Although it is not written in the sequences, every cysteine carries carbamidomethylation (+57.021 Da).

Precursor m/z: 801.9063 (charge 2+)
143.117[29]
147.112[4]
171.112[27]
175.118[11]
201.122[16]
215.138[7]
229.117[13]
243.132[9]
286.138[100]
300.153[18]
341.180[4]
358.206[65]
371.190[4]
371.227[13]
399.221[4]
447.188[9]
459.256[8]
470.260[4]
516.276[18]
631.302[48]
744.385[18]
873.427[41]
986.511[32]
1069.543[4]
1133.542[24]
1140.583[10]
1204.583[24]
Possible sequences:
  AVDLAM[+15.9949]IELDGTPNK (99%)
Mods: oxidation on M6 | Share of listed intensity explained: 97% | Stretches of unproven order: A1-V2, P13-N14
Matched peaks: {"147.112": "y(1)", "358.206": "y(3)", "459.256": "y(4)", "516.276": "y(5)", "631.302": "y(6)", "744.385": "y(7)", "873.427": "y(8)", "986.511": "y(9)", "1133.542": "y(10)", "1204.583": "y(11)", "171.112": "b(2)", "286.138": "b(3)", "399.221": "b(4)", "470.260": "b(5)", "341.180": "y(3)-NH3", "1069.543": "y(10)-CH4SO", "1140.583": "y(11)-CH4SO", "143.117": "a(2)", "371.227": "a(4)", "201.122": "int DL-CO", "215.138": "int IE-CO", "229.117": "int DL", "243.132": "int IE", "300.153": "int DLA", "447.188": "int DLAM[+15.9949]"}

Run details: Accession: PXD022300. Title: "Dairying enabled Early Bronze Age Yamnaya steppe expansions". Protease used: trypsin. The instrument in this experiment was Q Exactive HF.